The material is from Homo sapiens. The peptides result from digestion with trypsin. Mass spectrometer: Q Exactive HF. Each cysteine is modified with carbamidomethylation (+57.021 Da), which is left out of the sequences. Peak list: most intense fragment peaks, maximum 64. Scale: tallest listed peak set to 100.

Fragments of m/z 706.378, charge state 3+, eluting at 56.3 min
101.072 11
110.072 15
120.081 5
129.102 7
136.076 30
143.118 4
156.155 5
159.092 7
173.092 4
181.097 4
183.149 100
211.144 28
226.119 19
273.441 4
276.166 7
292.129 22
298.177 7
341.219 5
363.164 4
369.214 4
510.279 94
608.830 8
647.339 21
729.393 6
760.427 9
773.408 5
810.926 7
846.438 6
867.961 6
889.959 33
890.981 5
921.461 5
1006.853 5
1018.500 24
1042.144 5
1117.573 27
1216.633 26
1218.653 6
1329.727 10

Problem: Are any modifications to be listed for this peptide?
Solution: No reportable modification.

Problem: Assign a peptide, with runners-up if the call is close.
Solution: GAPISAYQIVVEELHPHRT (very high)

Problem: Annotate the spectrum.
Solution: 101.072 = a_2, 110.072 = imm(H), 136.076 = imm(Y), 183.149 = internal PI-28, 211.144 = internal PI, 226.119 = b_3, 276.166 = y_2, 292.129 = internal YQ, 298.177 = internal PIS, 341.219 = internal QIV, 363.164 = internal AYQ, 369.214 = internal APIS, 510.279 = y_4, 608.830 = y_10^2+, 647.339 = y_5, 729.393 = y_12^2+, 760.427 = y_6, 810.926 = y_13^2+, 846.438 = y_14^2+, 889.959 = y_15^2+, 1018.500 = y_8, 1117.573 = y_9, 1216.633 = y_10, 1329.727 = y_11

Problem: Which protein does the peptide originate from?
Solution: Receptor-type tyrosine-protein phosphatase kappa (PTPRK, Q15262), residues 624 to 642.

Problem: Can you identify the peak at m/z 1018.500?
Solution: m/z 1018.500 is labelled y_8, which refers to the last 8 residues (EELHPHRT), charge 1+.

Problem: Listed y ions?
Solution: y2, y4, y5, y6, y8, y9, y10, y11, y12, y13, y14 and y15.